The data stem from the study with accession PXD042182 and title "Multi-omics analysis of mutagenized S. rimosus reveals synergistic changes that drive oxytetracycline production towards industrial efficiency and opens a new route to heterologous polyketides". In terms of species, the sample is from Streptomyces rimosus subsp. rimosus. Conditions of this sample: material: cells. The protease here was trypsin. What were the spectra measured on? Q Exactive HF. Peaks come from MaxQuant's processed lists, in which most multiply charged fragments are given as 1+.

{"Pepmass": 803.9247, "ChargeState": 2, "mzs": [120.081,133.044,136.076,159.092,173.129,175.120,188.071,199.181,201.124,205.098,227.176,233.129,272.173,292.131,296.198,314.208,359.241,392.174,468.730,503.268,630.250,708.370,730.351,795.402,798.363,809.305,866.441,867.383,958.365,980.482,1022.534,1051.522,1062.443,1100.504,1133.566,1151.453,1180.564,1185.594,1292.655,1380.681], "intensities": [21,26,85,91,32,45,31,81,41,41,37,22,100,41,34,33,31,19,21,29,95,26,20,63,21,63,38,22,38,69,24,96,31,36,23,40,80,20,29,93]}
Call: LISLEANASYADIAR
P(correct): 0.99
Calculated monoisotopic mass: 1605.8362 Da | Precursor error: -0.9 ppm | Bonds covered: 10 of 14 | Source protein: O-methyltransferase (SRIMR7_04650, A0ABY3YVP9) | Species: Streptomyces rimosus
Labelled peaks:
  175.120 y1
  359.241 y3
  708.370 y6
  795.402 y7
  866.441 y8
  980.482 y9
  1051.522 y10
  1180.564 y11
  1380.681 y13
  227.176 b2
  314.208 b3
  296.198 b3-H2O
  199.181 a2
  173.129 int. IS-CO
  201.124 int. IS
  136.076 Imm-Y